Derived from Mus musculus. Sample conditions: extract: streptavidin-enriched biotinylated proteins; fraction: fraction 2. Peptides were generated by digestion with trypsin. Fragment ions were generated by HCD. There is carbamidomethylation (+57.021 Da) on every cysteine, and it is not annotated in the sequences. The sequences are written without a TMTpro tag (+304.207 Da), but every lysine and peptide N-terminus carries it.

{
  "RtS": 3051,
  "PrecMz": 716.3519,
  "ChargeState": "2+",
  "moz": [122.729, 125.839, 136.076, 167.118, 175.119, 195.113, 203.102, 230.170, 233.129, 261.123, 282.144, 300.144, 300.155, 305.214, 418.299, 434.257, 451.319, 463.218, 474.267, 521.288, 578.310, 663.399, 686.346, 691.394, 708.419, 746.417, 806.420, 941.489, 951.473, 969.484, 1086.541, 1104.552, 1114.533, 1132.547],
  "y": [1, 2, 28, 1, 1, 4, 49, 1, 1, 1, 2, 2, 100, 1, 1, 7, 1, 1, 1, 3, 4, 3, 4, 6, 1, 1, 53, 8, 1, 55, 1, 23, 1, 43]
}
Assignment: ESGLDYYPPS (0.99)
Modified residues: only the fixed ones
Elemental formula: C59[13C]7H95N11[15N]2O22
Backbone bonds with an ion: 8 of 9
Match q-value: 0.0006
Organism: Mus musculus
Interpreted peaks: 136.076: immonium Y; 167.118: int PP-CO; 195.113: int PP; 203.102: y2; 233.129: int YP-CO; 261.123: int YP; 282.144: y3-H2O; 300.155: y3; 305.214: whole tag; 434.257: b1; 463.218: y4; 521.288: b2; 578.310: b3; 663.399: a4; 691.394: b4; 806.420: b5; 941.489: a6; 951.473: b6-H2O; 969.484: b6; 1104.552: a7; 1114.533: b7-H2O; 1132.547: b7